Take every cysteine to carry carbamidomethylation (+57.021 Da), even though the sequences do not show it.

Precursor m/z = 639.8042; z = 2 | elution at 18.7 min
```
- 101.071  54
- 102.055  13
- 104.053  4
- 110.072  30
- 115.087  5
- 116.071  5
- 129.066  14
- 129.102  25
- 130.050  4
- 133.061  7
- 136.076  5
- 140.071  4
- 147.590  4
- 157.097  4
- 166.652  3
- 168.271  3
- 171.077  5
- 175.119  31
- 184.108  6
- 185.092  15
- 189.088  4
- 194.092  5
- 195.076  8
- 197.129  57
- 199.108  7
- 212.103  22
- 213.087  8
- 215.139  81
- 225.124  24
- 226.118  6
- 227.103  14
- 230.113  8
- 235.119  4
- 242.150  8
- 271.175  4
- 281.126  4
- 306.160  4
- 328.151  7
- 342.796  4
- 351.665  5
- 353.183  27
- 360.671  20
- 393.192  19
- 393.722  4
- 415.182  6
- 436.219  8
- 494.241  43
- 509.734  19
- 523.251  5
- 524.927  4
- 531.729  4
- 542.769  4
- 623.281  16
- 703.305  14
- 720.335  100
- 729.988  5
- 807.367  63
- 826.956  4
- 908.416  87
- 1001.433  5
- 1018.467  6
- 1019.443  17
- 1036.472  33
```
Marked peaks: 175.12: y1; 306.16: y2; 393.19: y3; 494.24: y4; 623.28: y5; 720.34: y6; 360.67: y6++; 807.37: y7; 908.42: y8; 1036.47: y9; 703.31: y6-NH3; 351.67: y6-H2O++; 1018.47: y9-H2O; 1019.44: y9-NH3; 509.73: y9-H2O++; 225.12: b2-H2O; 353.18: b3-H2O; 102.06: a1; 215.14: a2; 157.10: int SP-CO; 171.08: int TS-H2O; 185.09: int SP; 189.09: int TS; 199.11: int PE-CO; 212.10: int QT-H2O; 227.10: int PE; 230.11: int QT; 242.15: int IQ; 328.15: int PET; 415.18: int TSPE; 101.07: imm(Q); 104.05: imm(M)
Match: EIQTSPETSMR
P(correct): 0.99
Molecular formula: C51H87N15O21S | Theoretical neutral mass: 1277.5922 Da | Precursor error: +1.3 ppm | Protein: Frizzled-6 (FZD6, O60353) | Position in protein: 588-598 | Organism: Homo sapiens | Order taken from the database: E1-I2

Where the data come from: The sample under study is from Homo sapiens. The study asks why the celiac disease associated HLA-DQ variants DQ2.5, DQ2.2 and DQ7.5 carry different disease risks by comparing the self-peptides they present. HLA-DQ molecules were affinity purified from nine EBV-transformed B-lymphoblastoid cell lines, three per DQ type, and the bound peptides were eluted. Each cell line had two biological experiments, each run in triplicate by LC-MS/MS, for label-free relative quantification and binding motif analysis. HLA-DQ was affinity purified with anti-DQ antibody SPV-L3, and peptides were acid eluted and desalted on C18 tips. Analysis used nano-LC on a PepMap C18 15 cm column with a 45 min gradient, Q Exactive data-dependent MS/MS, and MaxQuant label-free quantification. Sample conditions: strain: EBV-transformed B-lymphoblastoid cell line; material: cells; medium: RPMI with 10% fetal calf serum; extract: HLA-DQ bound peptides, anti-DQ affinity purification and acid elution; method: nano-LC C18, Q Exactive data-dependent acquisition, positive mode. Peptide fragmentation: HCD.